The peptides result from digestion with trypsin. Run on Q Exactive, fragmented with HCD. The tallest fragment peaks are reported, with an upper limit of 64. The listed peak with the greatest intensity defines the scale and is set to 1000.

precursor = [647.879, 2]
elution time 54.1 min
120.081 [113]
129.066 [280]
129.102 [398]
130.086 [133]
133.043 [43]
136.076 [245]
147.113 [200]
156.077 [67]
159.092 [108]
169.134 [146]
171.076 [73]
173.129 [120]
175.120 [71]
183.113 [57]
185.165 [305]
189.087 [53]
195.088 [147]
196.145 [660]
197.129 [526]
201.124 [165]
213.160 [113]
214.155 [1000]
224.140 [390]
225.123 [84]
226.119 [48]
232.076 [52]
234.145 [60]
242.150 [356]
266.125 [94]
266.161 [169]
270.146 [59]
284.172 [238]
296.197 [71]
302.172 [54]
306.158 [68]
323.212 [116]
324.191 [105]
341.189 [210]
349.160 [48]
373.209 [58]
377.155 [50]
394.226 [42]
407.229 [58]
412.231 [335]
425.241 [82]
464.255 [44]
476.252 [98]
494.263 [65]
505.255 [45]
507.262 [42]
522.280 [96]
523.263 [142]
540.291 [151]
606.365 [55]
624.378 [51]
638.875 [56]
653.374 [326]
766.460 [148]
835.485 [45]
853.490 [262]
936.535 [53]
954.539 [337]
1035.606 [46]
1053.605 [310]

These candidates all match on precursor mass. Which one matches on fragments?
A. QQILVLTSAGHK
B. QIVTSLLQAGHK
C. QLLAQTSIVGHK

The peptide is QIVTSLLQAGHK (B).

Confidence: secure, 99%
Fragment matches: 129.07: internal AG | 129.10: y1-H2O | 130.09: y1-NH3 | 147.11: y1 | 171.08: internal TS-H2O | 173.13: internal VT-CO | 183.11: internal VT-H2O | 185.17: internal IV-CO | 189.09: internal TS | 195.09: internal GH | 201.12: internal VT | 213.16: internal IV | 214.16: a2 | 224.14: b2-H2O | 225.12: b2-NH3 | 242.15: b2 | 266.13: internal AGH | 266.16: y2-H2O | 284.17: y2 | 302.17: internal TSL | 323.21: b3-H2O | 324.19: b3-NH3 | 412.23: y4 | 425.24: b4-NH3 | 523.26: y5-NH3 | 540.29: y5 | 624.38: b6-H2O | 638.88: precursor-H2O++ | 653.37: y6 | 766.46: y7 | 835.49: y8-H2O | 853.49: y8 | 954.54: y9 | 1035.61: y10-H2O | 1053.61: y10